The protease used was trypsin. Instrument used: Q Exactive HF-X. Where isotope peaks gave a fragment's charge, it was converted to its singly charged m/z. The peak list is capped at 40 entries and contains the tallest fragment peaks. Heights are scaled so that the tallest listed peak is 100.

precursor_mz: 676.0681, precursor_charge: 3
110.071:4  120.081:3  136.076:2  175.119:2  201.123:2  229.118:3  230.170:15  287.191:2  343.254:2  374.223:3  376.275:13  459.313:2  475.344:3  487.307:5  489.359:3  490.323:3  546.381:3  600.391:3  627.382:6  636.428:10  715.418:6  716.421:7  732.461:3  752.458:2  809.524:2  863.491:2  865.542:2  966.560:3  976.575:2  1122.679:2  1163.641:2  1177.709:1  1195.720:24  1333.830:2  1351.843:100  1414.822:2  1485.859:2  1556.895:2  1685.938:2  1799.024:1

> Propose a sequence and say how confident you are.
[TMT6plex]-LFHPLEQSIWAVK[TMT6plex]
Confidence in the match: confident

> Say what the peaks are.
110.07 (imm. H), 120.08 (imm. F), 230.17 (whole tag), 343.25 (b1), 376.28 (y1), 475.34 (y2), 490.32 (b2), 546.38 (y3), 627.38 (b3), 732.46 (y4), 966.56 (b6), 1163.64 (b8-H2O)